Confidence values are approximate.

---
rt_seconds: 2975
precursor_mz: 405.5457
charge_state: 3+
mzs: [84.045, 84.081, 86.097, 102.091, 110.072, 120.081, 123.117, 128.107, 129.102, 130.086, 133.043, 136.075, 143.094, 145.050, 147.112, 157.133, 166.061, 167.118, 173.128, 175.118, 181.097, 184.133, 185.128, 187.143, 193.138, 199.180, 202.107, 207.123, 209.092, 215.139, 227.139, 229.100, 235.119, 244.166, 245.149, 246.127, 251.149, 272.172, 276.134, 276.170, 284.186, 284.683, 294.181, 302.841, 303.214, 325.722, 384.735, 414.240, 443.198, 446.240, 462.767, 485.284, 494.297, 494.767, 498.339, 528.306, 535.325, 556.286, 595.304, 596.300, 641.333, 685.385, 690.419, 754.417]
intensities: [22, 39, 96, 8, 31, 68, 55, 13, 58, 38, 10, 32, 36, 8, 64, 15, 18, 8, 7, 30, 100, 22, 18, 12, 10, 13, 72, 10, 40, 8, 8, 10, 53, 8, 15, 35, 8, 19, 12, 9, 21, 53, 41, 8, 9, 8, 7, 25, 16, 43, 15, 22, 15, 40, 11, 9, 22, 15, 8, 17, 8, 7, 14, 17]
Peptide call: EPPHLM[Oxidation]SIFK 99%
Calculated monoisotopic mass: 1213.6165 Da | Error: -1.0 ppm | Cleavages seen: 7 of 9 | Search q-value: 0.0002 | From protein: Villin-1 (Vil1, Q62468) | Residues: 484-493 | Residues whose order the peaks leave open: E1-P2, S7-I8
Peaks accounted for:
147.112 → y1
294.181 → y2
494.297 → y4
641.333 → y5
754.417 → y6
446.240 → y7++
494.767 → y8++
129.102 → y1-H2O
130.086 → y1-NH3
276.170 → y2-H2O
690.419 → y6-CH4SO
414.240 → y7-CH4SO++
462.767 → y8-CH4SO++
209.092 → b2-H2O
443.198 → b4-H2O
556.286 → b5-H2O
84.045 → imm E-H2O
84.081 → imm K-NH3
86.097 → imm L/I
110.072 → imm H
120.081 → imm F

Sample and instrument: The sample was sourced from Mus musculus. Sample details: strain: C57BL/6; material: jejunum enterocytes. Proteolysis was carried out with trypsin. Peptide fragmentation: HCD.